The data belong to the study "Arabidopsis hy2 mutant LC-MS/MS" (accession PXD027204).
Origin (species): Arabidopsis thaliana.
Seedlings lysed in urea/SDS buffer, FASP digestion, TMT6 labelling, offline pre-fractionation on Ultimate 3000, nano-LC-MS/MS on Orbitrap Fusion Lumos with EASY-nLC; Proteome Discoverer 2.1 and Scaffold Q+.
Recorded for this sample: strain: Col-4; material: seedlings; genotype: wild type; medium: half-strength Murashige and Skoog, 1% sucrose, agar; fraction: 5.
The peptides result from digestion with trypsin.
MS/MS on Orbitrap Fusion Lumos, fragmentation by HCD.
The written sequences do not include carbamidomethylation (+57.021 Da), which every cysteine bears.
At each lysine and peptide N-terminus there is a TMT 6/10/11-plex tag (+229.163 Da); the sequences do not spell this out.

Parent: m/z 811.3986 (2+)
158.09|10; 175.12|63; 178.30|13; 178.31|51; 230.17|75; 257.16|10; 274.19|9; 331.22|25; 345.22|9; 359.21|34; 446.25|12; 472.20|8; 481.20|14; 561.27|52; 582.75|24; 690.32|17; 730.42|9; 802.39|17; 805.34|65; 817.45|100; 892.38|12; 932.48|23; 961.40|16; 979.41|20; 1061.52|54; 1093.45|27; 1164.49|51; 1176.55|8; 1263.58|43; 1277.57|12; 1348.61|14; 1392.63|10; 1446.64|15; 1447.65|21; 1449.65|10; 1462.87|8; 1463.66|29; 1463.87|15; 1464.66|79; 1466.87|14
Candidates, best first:
* ESDEDSSNALAVR, probability 99%
Modifications: only the fixed ones
Formula: C62[13C]4H109N18[15N]O28
Matched intensity: 72%
Bonds covered: 12 of 12
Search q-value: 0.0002
Precursor neutral mass: 1620.783 Da
Order not shown by the fragments: none
Fragment matches:
175.12,y1
274.19,y2
345.22,y3
730.42,y7
817.45,y8
932.48,y9
1061.52,y10
1176.55,y11
1263.58,y12
359.21,b1
446.25,b2
561.27,b3
690.32,b4
805.34,b5
892.38,b6
979.41,b7
1093.45,b8
1164.49,b9
1277.57,b10
1348.61,b11
158.09,y1-NH3
257.16,y2-NH3
961.40,b7-H2O
331.22,a1
802.39,precursor-H2O 2+
230.17,cleaved tag